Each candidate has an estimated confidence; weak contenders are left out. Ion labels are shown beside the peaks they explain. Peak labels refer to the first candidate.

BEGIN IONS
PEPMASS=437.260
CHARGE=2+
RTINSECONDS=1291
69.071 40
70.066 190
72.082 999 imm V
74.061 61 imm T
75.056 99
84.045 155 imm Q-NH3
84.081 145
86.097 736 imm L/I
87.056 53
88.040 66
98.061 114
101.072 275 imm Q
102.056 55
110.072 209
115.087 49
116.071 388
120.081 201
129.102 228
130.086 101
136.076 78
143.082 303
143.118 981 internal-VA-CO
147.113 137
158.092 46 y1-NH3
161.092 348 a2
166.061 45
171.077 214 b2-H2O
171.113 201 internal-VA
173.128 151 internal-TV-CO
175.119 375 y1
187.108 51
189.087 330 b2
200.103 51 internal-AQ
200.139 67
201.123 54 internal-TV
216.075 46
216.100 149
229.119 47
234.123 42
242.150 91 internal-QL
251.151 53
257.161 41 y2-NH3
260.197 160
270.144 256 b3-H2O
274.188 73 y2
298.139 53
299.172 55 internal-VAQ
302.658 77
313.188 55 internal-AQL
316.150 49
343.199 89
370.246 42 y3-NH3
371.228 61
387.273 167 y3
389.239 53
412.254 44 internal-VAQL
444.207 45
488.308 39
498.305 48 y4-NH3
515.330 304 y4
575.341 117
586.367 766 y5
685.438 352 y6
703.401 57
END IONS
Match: STVAQLVR, 0.99
Molecular formula: C37H68N12O12; Share of listed intensity explained: 66%; Residues the ladder does not order: S1-T2

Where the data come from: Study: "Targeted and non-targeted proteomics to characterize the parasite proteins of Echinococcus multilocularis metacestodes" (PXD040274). Biological source: Echinococcus multilocularis. The sample: material: metacestode vesicle tissue; method: nanoLC C18, Q Exactive, data-dependent label-free. Enzyme used for proteolysis: trypsin. Spectra were acquired by HCD fragmentation.